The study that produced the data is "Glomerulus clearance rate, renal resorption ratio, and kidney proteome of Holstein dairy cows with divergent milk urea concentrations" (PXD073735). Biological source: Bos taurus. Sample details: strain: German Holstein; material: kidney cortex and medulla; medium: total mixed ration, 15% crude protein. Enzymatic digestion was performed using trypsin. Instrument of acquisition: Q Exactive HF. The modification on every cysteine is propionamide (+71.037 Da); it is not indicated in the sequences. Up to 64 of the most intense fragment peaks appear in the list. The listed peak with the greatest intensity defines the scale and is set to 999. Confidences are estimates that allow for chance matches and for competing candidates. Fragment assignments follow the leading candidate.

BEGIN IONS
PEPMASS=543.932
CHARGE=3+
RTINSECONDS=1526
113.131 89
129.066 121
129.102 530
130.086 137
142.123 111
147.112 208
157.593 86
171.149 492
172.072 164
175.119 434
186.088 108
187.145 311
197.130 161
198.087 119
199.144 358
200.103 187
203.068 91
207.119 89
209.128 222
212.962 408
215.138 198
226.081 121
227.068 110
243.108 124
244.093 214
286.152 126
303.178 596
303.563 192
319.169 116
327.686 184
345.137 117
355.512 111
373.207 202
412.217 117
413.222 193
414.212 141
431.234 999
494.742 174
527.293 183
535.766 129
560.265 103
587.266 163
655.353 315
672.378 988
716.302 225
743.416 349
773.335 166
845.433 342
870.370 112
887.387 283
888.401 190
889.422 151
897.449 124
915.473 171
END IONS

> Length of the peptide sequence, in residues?
Length: 14 residues.

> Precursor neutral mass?
Neutral mass = 3 × (m/z − 1.00728) = 1628.774 Da.

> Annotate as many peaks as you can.
| m/z | ion |
|---|---|
| 175.119 | y1 |
| 303.178 | y2 |
| 431.234 | y3 |
| 672.378 | y5 |
| 743.416 | y6 |
| 215.138 | b2 |
| 587.266 | b5 |
| 716.302 | b6 |
| 773.335 | b7 |
| 887.387 | b8 |
| 286.152 | y2-NH3 |
| 413.222 | y3-H2O |
| 414.212 | y3-NH3 |
| 527.293 | y4-NH3 |
| 655.353 | y5-NH3 |
| 897.449 | y8-NH3 |
| 197.130 | b2-H2O |
| 187.145 | a2 |
| 172.072 | internal-GN |
| 186.088 | internal-NA |
| 200.103 | internal-AQ |
| 243.108 | internal-GNA |
| 244.093 | internal-QD |

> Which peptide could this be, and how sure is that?
LTQDEEGNAQLQQR [0.99]

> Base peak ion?
That peak, m/z 431.234, is y3: the last 3 residues (QQR), charge 1+.